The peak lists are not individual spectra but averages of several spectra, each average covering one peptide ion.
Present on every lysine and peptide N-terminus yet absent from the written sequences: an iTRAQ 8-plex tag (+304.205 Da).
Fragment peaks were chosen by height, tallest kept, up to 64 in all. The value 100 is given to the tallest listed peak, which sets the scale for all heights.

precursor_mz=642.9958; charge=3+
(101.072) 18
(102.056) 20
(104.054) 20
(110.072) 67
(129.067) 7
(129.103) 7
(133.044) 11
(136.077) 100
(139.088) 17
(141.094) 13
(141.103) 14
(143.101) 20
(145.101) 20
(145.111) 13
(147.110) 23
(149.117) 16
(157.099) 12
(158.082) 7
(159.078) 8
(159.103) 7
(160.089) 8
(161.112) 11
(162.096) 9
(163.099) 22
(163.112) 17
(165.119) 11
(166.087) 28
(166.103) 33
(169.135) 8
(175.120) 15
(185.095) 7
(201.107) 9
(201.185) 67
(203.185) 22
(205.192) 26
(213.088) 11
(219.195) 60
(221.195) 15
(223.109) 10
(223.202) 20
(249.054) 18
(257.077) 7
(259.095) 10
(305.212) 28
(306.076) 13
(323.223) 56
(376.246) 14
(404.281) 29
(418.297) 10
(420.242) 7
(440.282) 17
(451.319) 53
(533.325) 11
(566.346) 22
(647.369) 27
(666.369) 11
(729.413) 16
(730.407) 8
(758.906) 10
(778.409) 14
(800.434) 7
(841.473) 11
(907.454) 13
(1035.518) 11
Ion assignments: 451.319 y1 | 566.346 y2 | 729.413 y3 | 404.281 b1 | 533.325 b2 | 647.369 b3 | 778.409 b4 | 907.454 b5 | 1035.518 b6 | 101.072 immonium Q | 102.056 immonium E | 104.054 immonium M | 136.077 immonium Y | 305.212 whole tag | 730.407 y3 M+1
Top candidate: VENMEQYYDK
Reliability: 99%
Could also be: none close
Modified residues: only the fixed ones | Formula: C71[13C]14H131N19[15N]2O27S | Monoisotopic mass: 1925.9654 Da | Protein match: Cytochrome c-552 (nrfA, P0ABK9) | Location: 235-244 | Species: Escherichia coli

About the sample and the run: Species of origin: Escherichia coli. Peptide fragmentation: HCD.